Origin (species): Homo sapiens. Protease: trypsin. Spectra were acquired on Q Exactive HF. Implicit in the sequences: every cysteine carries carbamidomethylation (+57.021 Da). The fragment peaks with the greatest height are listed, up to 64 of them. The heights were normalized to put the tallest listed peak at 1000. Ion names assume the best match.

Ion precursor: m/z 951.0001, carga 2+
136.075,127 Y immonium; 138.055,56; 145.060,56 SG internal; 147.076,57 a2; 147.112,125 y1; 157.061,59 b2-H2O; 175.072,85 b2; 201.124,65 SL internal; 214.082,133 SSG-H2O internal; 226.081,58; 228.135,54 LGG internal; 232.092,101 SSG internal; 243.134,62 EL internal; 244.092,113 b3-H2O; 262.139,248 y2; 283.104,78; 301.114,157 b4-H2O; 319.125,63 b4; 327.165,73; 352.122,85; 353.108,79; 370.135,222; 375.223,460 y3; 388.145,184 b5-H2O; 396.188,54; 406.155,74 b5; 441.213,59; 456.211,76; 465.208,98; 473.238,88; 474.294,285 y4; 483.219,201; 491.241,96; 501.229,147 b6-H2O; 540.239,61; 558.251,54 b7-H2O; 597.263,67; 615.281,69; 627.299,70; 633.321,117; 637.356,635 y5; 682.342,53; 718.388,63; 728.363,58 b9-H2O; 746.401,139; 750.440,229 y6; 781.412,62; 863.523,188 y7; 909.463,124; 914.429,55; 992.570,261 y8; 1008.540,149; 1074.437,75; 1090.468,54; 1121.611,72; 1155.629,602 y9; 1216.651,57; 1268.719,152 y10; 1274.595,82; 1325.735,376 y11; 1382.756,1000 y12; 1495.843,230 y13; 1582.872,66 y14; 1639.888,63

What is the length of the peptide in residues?
18 residues.

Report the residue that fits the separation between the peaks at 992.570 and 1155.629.
The two peaks differ by 163.059; this matches tyrosine (Y), residue mass 163.063.

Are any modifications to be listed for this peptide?
Negative.

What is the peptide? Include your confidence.
SSSGSLGGLYELIYVLDK (confidence 0.99)

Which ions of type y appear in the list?
y1, y2, y3, y4, y5, y6, y7, y8, y9, y10, y11, y12, y13 and y14.

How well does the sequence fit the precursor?
m/z (calc) = 950.9988; error = +1.4 ppm.

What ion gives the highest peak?
Ion: y12. m/z: 1382.756. Corresponds to the last 12 residues (GGLYELIYVLDK), charge 1+.

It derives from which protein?
Complement component C9 (C9, P02748), residues 347 to 364.